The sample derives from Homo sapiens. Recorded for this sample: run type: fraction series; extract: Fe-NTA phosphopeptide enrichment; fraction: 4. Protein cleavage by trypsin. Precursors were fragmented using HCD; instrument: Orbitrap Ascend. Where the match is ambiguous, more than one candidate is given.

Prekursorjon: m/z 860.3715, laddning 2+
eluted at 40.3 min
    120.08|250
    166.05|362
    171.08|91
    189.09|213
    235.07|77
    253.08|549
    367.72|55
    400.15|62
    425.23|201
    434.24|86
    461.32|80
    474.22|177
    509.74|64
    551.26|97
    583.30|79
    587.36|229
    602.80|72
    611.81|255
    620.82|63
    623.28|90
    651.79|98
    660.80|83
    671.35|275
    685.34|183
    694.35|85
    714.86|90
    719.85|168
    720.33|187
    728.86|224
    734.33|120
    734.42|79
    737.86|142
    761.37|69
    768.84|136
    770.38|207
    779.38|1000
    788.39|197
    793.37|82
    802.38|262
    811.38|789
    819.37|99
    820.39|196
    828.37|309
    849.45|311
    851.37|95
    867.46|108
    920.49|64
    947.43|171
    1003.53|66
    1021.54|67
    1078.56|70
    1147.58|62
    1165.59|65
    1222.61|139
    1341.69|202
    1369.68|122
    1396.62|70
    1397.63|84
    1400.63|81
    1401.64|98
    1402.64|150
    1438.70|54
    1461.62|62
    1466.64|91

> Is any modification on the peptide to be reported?
The answer is yes: a TMTpro tag on the N-terminus, phosphorylation on S3 and oxidation on M13.

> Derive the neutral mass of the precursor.
1718.728 Da, which is the difference m/z − 1.00728 multiplied by 2.

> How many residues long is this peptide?
13 residues in total.

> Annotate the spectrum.
y1 +M[+15.9949] (166.05) | y2 +S (253.08) | y3 +F (400.15) | b1 +[+304.2071]-R (461.32) | b5 (947.43) | b6²⁺ +A (509.74) | b10²⁺ (660.80) | b11²⁺ +F (734.33) | y2-CH4SO (189.09) | y2-H2O (235.07) | b3-H3PO4 (587.36) | b4-H3PO4 (734.42) | b5-H3PO4 (849.45) | b6-H3PO4 (920.49) | b7-H3PO4 (1021.54) | b7-H2O²⁺ (551.26) | b8-H3PO4 (1078.56) | b9-H3PO4 (1165.59) | b9-H3PO4²⁺ (583.30) | b9-H2O²⁺ (623.28) | b10-H3PO4 (1222.61) | b10-H3PO4²⁺ (611.81) | b10-H2O²⁺ (651.79) | b11-H3PO4 (1369.68) | b12-H3PO4²⁺ (728.86) | b12-H2O²⁺ (768.84) | prec-H3PO4²⁺ (811.38) | prec-CH4SO²⁺ (828.37) | prec-H2O²⁺ (851.37) | Imm-F (120.08)

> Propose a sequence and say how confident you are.
1. [+304.2071]-RGS[+79.9663]FDATGSGFSM[+15.9949] (confidence 99%)

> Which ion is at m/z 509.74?
Assignment for m/z 509.74: b6²⁺, i.e. the first 6 residues (RGSFDA), charge 2+.

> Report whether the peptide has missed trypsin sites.
The sequence shows 1: after R1.

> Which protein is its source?
Plectin (PLEC, Q15149), residues 4640 to 4652.

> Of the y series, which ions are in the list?
y1, y2 and y3.